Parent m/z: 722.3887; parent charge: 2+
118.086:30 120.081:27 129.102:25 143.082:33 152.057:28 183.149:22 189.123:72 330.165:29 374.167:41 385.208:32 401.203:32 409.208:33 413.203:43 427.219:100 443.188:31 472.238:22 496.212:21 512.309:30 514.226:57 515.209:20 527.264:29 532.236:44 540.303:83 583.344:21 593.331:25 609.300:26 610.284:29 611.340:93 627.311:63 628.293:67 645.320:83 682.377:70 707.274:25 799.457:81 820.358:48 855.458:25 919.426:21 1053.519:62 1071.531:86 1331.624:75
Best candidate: ASNTSALPISEIAAV
ID confidence: confident, 99%
Other contenders: none close
Modifications: none; Calculated mass: 1442.7617 Da; Precursor mass error: +0.8 ppm; Share of listed intensity explained: 65%; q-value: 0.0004; Source protein: Trifunctional enzyme subunit alpha, mitochondrial (HADHA, P40939); Species: Homo sapiens; Neutral mass: 1442.763 Da; Residues the ladder does not order: A1-T4, S5-A6, P8-I9, S10-E11, I12-A13
Labelled peaks: internal PISE 427.219, internal PISEIA 611.340, b11 1071.531, internal PISEI 540.303, b7 645.320, y8 799.457, y2 189.123, b7-NH3 628.293, b7-H2O 627.311, b11-H2O 1053.519, b6-H2O 514.226, b6 532.236, b4 374.167, internal AA 143.082, internal EIAA 385.208, internal SEIA 401.203, b5-H2O 443.188, y1 118.086, internal ISE 330.165, b9 855.458, b6-NH3 515.209

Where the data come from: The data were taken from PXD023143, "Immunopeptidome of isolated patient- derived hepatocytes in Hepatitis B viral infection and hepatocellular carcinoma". This one is from Homo sapiens. Experimental condition: extract: HLA-I bound peptides (immunoprecipitation). Proteolytic digestion was not part of the sample preparation. Spectra were recorded on Orbitrap Fusion Lumos using HCD fragmentation.